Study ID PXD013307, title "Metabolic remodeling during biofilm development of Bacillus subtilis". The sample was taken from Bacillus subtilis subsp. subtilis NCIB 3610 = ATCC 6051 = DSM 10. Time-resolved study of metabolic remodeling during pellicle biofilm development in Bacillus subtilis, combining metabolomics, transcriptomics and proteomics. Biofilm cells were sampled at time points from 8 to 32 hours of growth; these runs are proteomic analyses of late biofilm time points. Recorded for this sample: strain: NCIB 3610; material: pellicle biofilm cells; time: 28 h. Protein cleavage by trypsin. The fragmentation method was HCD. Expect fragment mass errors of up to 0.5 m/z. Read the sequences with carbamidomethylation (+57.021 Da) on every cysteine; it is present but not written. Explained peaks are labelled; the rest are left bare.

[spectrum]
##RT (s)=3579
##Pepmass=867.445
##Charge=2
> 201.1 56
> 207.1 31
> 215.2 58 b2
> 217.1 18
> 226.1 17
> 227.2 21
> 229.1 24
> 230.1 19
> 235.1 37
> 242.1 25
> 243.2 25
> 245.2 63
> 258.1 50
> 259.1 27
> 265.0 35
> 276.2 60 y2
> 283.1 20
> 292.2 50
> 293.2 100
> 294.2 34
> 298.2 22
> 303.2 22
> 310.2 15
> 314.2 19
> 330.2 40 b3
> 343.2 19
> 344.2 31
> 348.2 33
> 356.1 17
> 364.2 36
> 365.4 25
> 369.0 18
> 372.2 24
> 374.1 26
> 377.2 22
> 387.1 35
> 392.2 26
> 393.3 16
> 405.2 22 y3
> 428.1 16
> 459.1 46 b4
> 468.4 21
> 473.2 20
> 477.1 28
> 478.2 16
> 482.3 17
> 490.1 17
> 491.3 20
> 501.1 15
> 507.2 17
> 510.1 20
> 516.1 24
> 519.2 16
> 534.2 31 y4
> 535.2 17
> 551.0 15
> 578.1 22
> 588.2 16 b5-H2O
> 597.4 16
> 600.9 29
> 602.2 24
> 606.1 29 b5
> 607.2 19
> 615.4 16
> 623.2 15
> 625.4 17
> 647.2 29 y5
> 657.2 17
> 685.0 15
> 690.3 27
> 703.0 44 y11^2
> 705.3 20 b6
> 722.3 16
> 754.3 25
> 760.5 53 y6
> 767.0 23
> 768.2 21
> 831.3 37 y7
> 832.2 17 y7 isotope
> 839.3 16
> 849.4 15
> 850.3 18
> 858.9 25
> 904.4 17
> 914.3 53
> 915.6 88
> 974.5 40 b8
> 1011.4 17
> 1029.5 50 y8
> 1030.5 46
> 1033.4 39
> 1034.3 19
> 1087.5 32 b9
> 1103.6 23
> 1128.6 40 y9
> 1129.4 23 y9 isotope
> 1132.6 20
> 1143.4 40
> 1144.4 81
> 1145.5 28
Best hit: DVDEFVK[+70.0419]ALLEEEK (confidence 0.90)
Chemical formula: C78H124N16O28 | Monoisotopic mass: 1732.8771 Da | Matched intensity: 24% | Bonds covered: 11 of 13 | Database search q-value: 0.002 | Taxon: Bacillus subtilis